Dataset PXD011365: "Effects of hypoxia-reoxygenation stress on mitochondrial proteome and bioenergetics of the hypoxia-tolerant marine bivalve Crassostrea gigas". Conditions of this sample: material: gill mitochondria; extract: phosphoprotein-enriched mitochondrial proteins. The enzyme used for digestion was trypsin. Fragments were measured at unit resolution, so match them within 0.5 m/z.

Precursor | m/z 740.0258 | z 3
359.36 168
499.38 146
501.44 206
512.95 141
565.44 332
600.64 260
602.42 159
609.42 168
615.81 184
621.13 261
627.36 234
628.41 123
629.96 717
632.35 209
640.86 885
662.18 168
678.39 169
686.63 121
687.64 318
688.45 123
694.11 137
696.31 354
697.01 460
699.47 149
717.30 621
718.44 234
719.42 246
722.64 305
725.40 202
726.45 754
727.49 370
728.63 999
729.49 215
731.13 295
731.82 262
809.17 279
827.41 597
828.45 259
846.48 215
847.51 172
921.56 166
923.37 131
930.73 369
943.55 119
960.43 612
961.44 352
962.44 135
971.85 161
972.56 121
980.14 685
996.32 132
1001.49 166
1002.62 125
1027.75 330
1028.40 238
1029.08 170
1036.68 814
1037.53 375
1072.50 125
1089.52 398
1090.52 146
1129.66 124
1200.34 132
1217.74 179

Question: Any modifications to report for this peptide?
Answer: Yes, it bears propionamide on C8.

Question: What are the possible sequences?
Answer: LRDIEVTC(pam)QENEDNEVIK
Estimated probability: 0.90
Lower-ranked matches: -

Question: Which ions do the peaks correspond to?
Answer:
b17^2: 1036.68
b6: 726.45
b10^2: 629.96
b16^2: 980.14
y6: 717.30
y8: 960.43
b7: 827.41
y9: 1089.52
b6 13C: 727.49
b15^2: 930.73
y11^2: 696.31
y8 13C: 961.44
b9^2: 565.44
b13^2: 809.17
b7 13C: 828.45
b5: 627.36
y6 13C: 718.44
y7: 846.48
b8^2: 501.44
y3 or y6^2: 359.36
y10^2: 609.42
b8: 1001.49
b15-H2O^2: 921.56
y5: 602.42
y9 13C: 1090.52
b8 13C: 1002.62
y9-NH3: 1072.50
b9: 1129.66
b5 13C: 628.41

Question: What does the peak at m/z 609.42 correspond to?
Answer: Peak at m/z 609.42, assigned y10^2: the last 10 residues (QENEDNEVIK), charge 2+.